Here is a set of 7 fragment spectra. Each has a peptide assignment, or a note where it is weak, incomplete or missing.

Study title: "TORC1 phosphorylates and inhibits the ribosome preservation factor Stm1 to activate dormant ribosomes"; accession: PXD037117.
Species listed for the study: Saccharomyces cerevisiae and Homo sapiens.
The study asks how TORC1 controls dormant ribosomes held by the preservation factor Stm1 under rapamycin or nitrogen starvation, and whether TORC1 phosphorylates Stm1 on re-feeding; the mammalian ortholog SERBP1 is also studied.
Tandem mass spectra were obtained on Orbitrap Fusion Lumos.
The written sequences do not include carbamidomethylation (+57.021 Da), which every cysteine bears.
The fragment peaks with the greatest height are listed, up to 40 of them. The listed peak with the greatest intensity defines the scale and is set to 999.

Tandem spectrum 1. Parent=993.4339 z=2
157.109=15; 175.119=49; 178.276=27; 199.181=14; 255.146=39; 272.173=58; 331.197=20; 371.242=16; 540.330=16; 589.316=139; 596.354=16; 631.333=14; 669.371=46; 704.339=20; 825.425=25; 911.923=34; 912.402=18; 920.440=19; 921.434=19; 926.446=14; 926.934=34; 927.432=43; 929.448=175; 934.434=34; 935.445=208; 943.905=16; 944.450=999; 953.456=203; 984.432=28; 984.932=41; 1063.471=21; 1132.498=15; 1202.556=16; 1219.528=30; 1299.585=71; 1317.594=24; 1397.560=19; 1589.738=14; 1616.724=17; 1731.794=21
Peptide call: RLAAQESS[+79.9663]ETEDMSVPR
Assignment confidence: medium
Lower-ranked matches: RLAAQES[+79.9663]SETEDMSVPR (very low)
The site of the modification is ambiguous.
Annotation under the best match:
157.109=15 = y1-H2O; 175.119=49 = y1; 178.276=27 = ?; 199.181=14 = ?; 255.146=39 = y2-NH3; 272.173=58 = y2; 331.197=20 = ?; 371.242=16 = y3; 540.330=16 = b5; 589.316=139 = y5; 596.354=16 = ?; 631.333=14 = ?; 669.371=46 = b6; 704.339=20 = y6; 825.425=25 = b8-H3PO4; 911.923=34 = ?; 912.402=18 = ?; 920.440=19 = ?; 921.434=19 = ?; 926.446=14 = ?; 926.934=34 = ?; 927.432=43 = ?; 929.448=175 = ?; 934.434=34 = y8; 935.445=208 = ?; 943.905=16 = ?; 944.450=999 = parent-H3PO4++; 953.456=203 = ?; 984.432=28 = parent-H2O++; 984.932=41 = parent-NH3++; 1063.471=21 = y9; 1132.498=15 = y10-H3PO4; 1202.556=16 = ?; 1219.528=30 = y11-H3PO4; 1299.585=71 = b12-H3PO4; 1317.594=24 = ?; 1397.560=19 = b12; 1589.738=14 = ?; 1616.724=17 = b15-H3PO4; 1731.794=21 = y16-H3PO4

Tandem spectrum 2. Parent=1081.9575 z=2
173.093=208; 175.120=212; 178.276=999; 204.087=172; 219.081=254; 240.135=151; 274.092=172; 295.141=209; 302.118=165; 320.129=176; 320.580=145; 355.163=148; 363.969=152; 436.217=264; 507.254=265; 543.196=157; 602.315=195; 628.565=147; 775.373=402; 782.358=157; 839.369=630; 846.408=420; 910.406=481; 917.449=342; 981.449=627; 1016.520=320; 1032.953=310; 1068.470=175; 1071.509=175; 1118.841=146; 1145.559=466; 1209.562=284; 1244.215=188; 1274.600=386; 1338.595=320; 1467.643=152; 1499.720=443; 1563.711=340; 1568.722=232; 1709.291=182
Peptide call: AM[+15.9949]TLS[+79.9663]PQEEVAAGQM[+15.9949]ASSSR
Assignment confidence: high
Annotation:
173.093=208 = ?; 175.120=212 = y1; 178.276=999 = ?; 204.087=172 = ?; 219.081=254 = b2; 240.135=151 = ?; 274.092=172 = ?; 295.141=209 = ?; 302.118=165 = b3-H2O; 320.129=176 = b3; 320.580=145 = ?; 355.163=148 = internal PQE; 363.969=152 = ?; 436.217=264 = y4; 507.254=265 = y5; 543.196=157 = ?; 602.315=195 = ?; 628.565=147 = ?; 775.373=402 = y8-CH4SO; 782.358=157 = y7; 839.369=630 = y8; 846.408=420 = y9-CH4SO; 910.406=481 = y9; 917.449=342 = y10-CH4SO; 981.449=627 = y10; 1016.520=320 = y11-CH4SO; 1032.953=310 = ?; 1068.470=175 = ?; 1071.509=175 = ?; 1118.841=146 = ?; 1145.559=466 = y12-CH4SO; 1209.562=284 = y12; 1244.215=188 = ?; 1274.600=386 = y13-CH4SO; 1338.595=320 = y13; 1467.643=152 = ?; 1499.720=443 = y15-CH4SO; 1563.711=340 = y15; 1568.722=232 = ?; 1709.291=182 = ?

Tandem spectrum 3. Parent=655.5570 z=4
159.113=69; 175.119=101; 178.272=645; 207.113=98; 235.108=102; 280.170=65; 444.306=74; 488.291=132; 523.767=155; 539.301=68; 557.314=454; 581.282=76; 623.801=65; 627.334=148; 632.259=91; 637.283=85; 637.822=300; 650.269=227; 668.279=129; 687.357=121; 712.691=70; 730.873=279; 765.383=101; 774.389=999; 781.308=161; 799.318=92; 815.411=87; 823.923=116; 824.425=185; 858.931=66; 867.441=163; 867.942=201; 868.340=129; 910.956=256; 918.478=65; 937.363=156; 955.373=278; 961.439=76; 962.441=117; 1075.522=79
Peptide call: RGS[+79.9663]ISSMSSVSSVLDEKDDDRIR
Assignment confidence: medium
Lower-ranked matches: RGSIS[+79.9663]SMSSVSSVLDEKDDDRIR (very low); RGSISS[+79.9663]MSSVSSVLDEKDDDRIR (very low)
The site of the modification is ambiguous.
Annotation under the best match:
159.113=69 = ?; 175.119=101 = y1; 178.272=645 = ?; 207.113=98 = ?; 235.108=102 = ?; 280.170=65 = y4++; 444.306=74 = y3; 488.291=132 = ?; 523.767=155 = y8++; 539.301=68 = ?; 557.314=454 = ?; 581.282=76 = y9++; 623.801=65 = ?; 627.334=148 = ?; 632.259=91 = ?; 637.283=85 = ?; 637.822=300 = y10++; 650.269=227 = b6-H2O; 668.279=129 = b6; 687.357=121 = y11++; 712.691=70 = ?; 730.873=279 = y12++; 765.383=101 = y13-H2O++; 774.389=999 = y13++; 781.308=161 = b7-H2O; 799.318=92 = b7; 815.411=87 = y14-NH3++; 823.923=116 = y14++; 824.425=185 = y14++ M+1; 858.931=66 = y15-NH3++; 867.441=163 = y15++; 867.942=201 = y15++ M+1; 868.340=129 = b8-H2O; 910.956=256 = y16++; 918.478=65 = ?; 937.363=156 = ?; 955.373=278 = b9-H2O; 961.439=76 = ?; 962.441=117 = ?; 1075.522=79 = ?

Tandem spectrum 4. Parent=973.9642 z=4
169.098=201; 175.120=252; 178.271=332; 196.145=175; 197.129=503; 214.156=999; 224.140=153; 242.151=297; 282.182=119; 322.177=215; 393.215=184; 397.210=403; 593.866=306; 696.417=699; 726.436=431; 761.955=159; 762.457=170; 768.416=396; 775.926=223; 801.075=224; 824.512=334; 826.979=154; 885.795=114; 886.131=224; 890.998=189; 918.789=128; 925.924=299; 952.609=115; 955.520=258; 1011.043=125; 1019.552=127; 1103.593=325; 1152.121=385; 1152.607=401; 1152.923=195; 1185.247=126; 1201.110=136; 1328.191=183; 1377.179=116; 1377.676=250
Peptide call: no reliable match

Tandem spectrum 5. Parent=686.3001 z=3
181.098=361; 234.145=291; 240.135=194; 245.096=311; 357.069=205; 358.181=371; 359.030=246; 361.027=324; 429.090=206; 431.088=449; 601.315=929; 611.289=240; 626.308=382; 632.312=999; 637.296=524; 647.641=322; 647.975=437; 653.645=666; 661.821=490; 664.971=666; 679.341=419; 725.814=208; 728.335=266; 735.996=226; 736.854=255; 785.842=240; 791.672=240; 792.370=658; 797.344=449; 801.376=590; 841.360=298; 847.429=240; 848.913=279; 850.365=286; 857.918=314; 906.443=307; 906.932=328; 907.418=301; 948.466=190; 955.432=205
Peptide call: M[+15.9949]PIEDSS[+79.9663]PEKGREEAASK
Assignment confidence: medium
Lower-ranked matches: M[+15.9949]PIEDS[+79.9663]SPEKGREEAASK (very low)
The site of the modification is ambiguous.
Annotation under the best match:
181.098=361 = b2-CH4SO; 234.145=291 = y2; 240.135=194 = ?; 245.096=311 = b2; 357.069=205 = ?; 358.181=371 = b3; 359.030=246 = ?; 361.027=324 = ?; 429.090=206 = ?; 431.088=449 = ?; 601.315=929 = y11++; 611.289=240 = ?; 626.308=382 = ?; 632.312=999 = ?; 637.296=524 = y17+++; 647.641=322 = ?; 647.975=437 = ?; 653.645=666 = parent-H3PO4+++; 661.821=490 = ?; 664.971=666 = parent-CH4SO+++; 679.341=419 = y13-H3PO4++; 725.814=208 = ?; 728.335=266 = y13++; 735.996=226 = ?; 736.854=255 = y14-H3PO4++; 785.842=240 = y14++; 791.672=240 = ?; 792.370=658 = ?; 797.344=449 = ?; 801.376=590 = y15-H3PO4++; 841.360=298 = ?; 847.429=240 = y8; 848.913=279 = ?; 850.365=286 = y15++; 857.918=314 = y16-H3PO4++; 906.443=307 = y17-H3PO4++; 906.932=328 = y17-H3PO4++ M+1; 907.418=301 = y17-H3PO4++ M+2; 948.466=190 = ?; 955.432=205 = y17++

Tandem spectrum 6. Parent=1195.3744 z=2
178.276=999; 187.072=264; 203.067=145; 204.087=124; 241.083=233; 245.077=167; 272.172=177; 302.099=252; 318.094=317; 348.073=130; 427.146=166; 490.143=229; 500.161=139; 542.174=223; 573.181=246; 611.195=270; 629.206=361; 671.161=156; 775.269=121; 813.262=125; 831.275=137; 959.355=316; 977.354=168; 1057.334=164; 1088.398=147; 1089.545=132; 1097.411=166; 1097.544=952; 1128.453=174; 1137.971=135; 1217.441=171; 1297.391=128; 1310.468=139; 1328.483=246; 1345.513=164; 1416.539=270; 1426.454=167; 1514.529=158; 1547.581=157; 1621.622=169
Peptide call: none found

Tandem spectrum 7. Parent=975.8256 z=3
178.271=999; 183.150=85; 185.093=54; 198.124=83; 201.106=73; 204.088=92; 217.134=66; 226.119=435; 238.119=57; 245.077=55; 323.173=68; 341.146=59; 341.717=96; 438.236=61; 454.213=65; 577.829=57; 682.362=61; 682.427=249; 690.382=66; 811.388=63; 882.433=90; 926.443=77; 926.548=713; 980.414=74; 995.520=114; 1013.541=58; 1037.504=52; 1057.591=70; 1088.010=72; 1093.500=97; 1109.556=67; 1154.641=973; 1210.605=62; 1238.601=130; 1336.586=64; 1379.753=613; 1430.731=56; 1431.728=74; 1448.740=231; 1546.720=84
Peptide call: no reliable match